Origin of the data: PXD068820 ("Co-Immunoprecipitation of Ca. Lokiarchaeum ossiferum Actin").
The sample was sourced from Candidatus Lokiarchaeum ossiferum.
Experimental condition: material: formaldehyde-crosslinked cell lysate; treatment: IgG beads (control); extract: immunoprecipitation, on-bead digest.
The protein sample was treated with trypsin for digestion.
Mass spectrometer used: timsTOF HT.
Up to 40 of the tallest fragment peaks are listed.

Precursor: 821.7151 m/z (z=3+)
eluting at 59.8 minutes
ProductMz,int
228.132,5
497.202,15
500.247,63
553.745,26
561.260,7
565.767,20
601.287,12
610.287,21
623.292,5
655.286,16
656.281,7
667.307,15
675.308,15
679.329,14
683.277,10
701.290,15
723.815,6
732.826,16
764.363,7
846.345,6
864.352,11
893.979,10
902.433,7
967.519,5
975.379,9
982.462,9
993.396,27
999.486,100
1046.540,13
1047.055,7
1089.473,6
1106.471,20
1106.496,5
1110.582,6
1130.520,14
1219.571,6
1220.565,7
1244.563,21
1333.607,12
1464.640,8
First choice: EQQN(-17.03)AFYEILNMPNLNEEQR
Estimated confidence: 0.35
Other candidates: EQ(-17.03)QNAFYEILNMPNLNEEQR, probability 0.20; EQQ(-17.03)NAFYEILNMPNLNEEQR, probability 0.20; none of these, probability 0.25
These differ only in where the modification sits.
Fragment assignments, assuming the first: 561.260: y4, 675.308: y5, 902.433: y7, 999.486: y8, 500.247: y8^2+, 1130.520: y9, 565.767: y9^2+, 1244.563: y10, 679.329: y11^2+, 701.290: b6, 864.352: b7, 993.396: b8, 1106.471: b9, 1219.571: b10, 1333.607: b11, 1464.640: b12, 982.462: y8-NH3, 683.277: b6-H2O, 846.345: b7-H2O, 975.379: b8-H2O, 1220.565: b10 13C